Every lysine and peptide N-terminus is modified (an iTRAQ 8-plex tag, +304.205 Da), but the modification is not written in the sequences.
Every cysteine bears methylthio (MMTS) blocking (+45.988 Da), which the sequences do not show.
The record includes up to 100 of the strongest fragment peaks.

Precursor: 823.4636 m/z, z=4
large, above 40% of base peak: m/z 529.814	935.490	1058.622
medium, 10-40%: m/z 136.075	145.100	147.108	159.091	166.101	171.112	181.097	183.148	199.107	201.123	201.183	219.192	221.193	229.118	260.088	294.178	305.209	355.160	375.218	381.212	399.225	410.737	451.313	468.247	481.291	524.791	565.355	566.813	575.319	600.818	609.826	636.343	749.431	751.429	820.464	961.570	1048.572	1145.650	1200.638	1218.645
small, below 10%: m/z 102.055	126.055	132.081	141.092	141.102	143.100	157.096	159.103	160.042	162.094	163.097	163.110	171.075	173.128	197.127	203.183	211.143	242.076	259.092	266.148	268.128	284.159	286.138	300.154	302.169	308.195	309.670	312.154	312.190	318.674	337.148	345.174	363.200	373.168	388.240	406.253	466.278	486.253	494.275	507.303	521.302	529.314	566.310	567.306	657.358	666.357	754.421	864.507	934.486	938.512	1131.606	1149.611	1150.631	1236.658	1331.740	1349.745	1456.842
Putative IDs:
1. TTELADLTSLIDGSLPTISPPLWNK 0.99
Modified residues: only the fixed ones
Formula: C135[13C]14H244N34[15N]2O46
Theoretical neutral mass: 3289.8271 Da
Matched intensity: 66%
Bond coverage: 18 of 24
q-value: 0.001
Precursor neutral mass: 3289.825 Da
Peak assignments:
451.313: y1 +K
565.355: y2 +N
751.429: y3 +W
864.507: y4 +L
961.570: y5 +P
481.291: y5++
1058.622: y6 +P
529.814: y6++
1145.650: y7 +S
1456.842: y10 +PTI
406.253: b1 +T
507.303: b2 +T
636.343: b3 +E
749.431: b4 +L
820.464: b5 +A
935.490: b6 +D
1048.572: b7 +L
1149.611: b8 +T
1236.658: b9 +S
1349.745: b10 +L
521.302: y6-NH3++
1131.606: b8-H2O
1218.645: b9-H2O
1331.740: b10-H2O
171.112: internal-PT-CO
173.128: internal-SL-CO
181.097: internal-PT-H2O
183.148: internal-LP-CO
199.107: internal-PT
201.123: internal-SL
211.143: internal-LP
229.118: internal-DL
242.076: internal-DGS-H2O
260.088: internal-DGS
284.159: internal-LTS-H2O
286.138: internal-IDG
294.178: internal-LPT-H2O
300.154: internal-LAD
302.169: internal-LTS
308.195: internal-PPL
312.190: internal-LPT
373.168: internal-IDGS
494.275: internal-PPLW
102.055: E immonium
159.091: W immonium
305.209: intact tag

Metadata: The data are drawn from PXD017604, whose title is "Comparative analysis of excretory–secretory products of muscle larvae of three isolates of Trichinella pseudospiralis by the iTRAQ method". Sample: Trichinella pseudospiralis. Experimental condition: material: excretory-secretory products of muscle larvae; time: muscle larva stage; isolates mixed: USA, Australia, Russia (2 channels each). Proteolytic enzyme: trypsin. Mass spectrometer: Q Exactive.